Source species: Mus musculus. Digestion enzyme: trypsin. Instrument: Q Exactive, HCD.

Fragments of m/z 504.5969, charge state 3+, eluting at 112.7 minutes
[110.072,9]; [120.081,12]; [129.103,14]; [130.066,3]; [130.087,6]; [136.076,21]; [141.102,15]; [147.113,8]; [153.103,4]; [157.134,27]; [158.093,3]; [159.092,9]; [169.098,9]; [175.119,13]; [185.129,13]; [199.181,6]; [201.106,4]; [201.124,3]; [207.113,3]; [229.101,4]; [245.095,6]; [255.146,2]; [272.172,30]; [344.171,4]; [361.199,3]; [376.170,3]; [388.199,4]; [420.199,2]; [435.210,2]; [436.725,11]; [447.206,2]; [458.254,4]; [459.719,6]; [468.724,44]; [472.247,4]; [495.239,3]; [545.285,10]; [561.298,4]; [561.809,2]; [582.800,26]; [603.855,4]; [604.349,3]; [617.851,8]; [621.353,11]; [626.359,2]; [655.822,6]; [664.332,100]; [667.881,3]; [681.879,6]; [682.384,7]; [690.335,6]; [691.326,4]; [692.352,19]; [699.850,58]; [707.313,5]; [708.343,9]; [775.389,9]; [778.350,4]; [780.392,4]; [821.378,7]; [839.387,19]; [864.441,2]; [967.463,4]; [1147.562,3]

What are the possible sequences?
LAYGSRQDFLWR
Probability: 99%

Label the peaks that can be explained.
664.332 y10++, 699.850 y11++, 157.134 a2+, 582.800 y9++, 136.076 immonium Y, 175.119 y1+, 185.129 b2+, 120.081 immonium F, 621.353 y4+, 545.285 y8-H2O++, 159.092 immonium W, 655.822 y10-NH3++, 344.171 y2-NH3+, 361.199 y2+, 158.093 y1-NH3+, 1147.562 y9-NH3+, 864.441 y6+

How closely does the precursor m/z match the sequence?
The computed m/z is 504.5966; the error is therefore +0.5 ppm.

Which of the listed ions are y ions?
y1, y2, y4, y6, y9, y10 and y11.

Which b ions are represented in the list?
b2.